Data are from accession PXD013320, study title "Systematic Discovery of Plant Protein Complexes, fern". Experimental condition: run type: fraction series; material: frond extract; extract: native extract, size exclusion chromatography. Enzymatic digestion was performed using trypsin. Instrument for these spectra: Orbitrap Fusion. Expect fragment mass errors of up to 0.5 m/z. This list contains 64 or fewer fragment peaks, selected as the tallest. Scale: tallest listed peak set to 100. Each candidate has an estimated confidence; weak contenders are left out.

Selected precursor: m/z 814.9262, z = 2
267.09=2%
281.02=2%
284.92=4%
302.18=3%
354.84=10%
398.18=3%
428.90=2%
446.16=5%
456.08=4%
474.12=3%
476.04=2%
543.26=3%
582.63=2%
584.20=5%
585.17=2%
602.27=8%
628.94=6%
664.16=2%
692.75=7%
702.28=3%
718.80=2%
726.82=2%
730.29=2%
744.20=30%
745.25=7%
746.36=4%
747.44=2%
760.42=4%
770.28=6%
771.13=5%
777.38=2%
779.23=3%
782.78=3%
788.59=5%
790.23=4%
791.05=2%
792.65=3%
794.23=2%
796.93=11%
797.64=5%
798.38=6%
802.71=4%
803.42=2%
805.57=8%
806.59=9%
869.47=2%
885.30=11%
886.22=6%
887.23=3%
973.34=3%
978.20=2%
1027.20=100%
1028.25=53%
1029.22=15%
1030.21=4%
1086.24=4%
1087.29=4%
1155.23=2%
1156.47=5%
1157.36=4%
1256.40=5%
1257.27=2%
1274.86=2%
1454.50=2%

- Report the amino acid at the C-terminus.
  Arginine (R)

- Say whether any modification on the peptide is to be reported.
  Negative.

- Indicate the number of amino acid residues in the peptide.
  The peptide has 16 residues.

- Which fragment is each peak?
  543.26 → y5
744.20 → y7 +SN
1027.20 → y10 +PAD
1256.40 → y12 +TK
664.16 → y13^2 +A
692.75 → y14^2 +G
302.18 → b3 +MLG
474.12 → b5 +AT
602.27 → b6 +K
770.28 → b8 +PA
885.30 → b9 +D
1086.24 → b11 +SN
1454.50 → b15
354.84 → b4-H2O
456.08 → b5-H2O
584.20 → b6-H2O
806.59 → precursor-NH3^2
745.25 → y7 iso1
886.22 → b9 iso1
1028.25 → y10 iso1
1257.27 → y12 iso1

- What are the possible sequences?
  1. MLGATKPADSNPGTIR, probability 0.99

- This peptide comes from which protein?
  Nucleoside diphosphate kinase (KP509_09G039900, A0A8T2U1Y9), residues 87 to 102.

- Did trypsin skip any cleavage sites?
  Count: 0.